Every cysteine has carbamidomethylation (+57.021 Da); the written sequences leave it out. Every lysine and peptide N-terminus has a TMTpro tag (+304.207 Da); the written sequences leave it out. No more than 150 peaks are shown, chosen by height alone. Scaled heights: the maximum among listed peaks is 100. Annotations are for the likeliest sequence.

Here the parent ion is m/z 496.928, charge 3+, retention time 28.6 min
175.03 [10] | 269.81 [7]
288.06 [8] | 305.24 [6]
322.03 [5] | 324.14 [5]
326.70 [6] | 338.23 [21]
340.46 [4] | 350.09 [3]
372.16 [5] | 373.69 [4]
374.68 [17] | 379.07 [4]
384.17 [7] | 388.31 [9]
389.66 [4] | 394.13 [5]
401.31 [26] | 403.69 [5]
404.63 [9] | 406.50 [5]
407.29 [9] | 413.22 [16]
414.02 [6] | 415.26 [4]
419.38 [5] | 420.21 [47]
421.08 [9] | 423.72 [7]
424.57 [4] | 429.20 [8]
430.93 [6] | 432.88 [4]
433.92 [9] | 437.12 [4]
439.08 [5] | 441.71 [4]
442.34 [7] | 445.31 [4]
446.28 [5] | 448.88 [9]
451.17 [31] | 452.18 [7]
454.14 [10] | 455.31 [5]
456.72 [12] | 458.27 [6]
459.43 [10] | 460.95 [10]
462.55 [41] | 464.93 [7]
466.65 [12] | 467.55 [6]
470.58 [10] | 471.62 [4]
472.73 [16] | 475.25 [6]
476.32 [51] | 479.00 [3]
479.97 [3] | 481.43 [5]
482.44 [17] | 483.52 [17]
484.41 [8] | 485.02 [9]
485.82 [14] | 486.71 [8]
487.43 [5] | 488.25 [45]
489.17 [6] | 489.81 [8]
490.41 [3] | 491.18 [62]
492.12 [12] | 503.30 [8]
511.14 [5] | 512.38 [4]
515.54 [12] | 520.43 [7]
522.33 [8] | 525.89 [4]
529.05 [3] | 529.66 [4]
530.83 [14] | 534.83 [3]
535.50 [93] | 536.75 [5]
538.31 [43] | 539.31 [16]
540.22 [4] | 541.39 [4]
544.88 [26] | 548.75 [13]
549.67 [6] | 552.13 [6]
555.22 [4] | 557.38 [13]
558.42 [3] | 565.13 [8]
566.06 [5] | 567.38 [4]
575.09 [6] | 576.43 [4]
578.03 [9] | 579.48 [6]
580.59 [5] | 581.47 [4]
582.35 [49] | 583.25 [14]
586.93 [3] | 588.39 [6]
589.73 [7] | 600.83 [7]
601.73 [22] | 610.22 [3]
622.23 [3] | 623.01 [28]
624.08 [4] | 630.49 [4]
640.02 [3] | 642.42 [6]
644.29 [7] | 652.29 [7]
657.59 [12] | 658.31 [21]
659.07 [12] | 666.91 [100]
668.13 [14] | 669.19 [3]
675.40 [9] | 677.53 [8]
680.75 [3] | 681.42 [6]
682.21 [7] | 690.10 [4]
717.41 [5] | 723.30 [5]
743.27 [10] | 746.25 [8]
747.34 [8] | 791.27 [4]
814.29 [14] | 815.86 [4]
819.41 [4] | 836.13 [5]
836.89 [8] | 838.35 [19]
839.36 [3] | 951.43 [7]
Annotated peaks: 175.03 (y1+ +R); 401.31 (y3+ +LI); 538.31 (y4+ +H); 675.40 (y5+ +H); 338.23 (y5++); 746.25 (y6+ +A); 454.14 (y7++ +C); 535.50 (y8++ +Y); 420.21 (b1+ +D); 743.27 (b3+ +YC); 814.29 (b4+ +A); 951.43 (b5+ +H); 476.32 (b5++); 544.88 (b6++ +H); 601.73 (b7++ +L); 658.31 (b8++ or y5-NH3+); 491.18 (precursor-H2O+++); 421.08 (b1+ M+1); 539.31 (y4+ M+1)
What it could be:
1) DYCAHHLIR [99%]
Modifications: only the fixed ones | Formula: C59[13C]7H102N18[15N]2O17S | Calculated monoisotopic mass: 1487.7628 Da | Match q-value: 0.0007 | Protein: NADH dehydrogenase [ubiquinone] 1 beta subcomplex subunit 7 (NDUFB7, P17568) | Measured neutral mass: 1487.762 Da

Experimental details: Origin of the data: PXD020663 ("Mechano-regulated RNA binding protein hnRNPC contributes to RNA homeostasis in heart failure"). Sample origin: Homo sapiens. The proteins had been digested by trypsin. Measured on Orbitrap Fusion Lumos (CID). Low-resolution MS/MS; allow 0.5 m/z on fragment masses.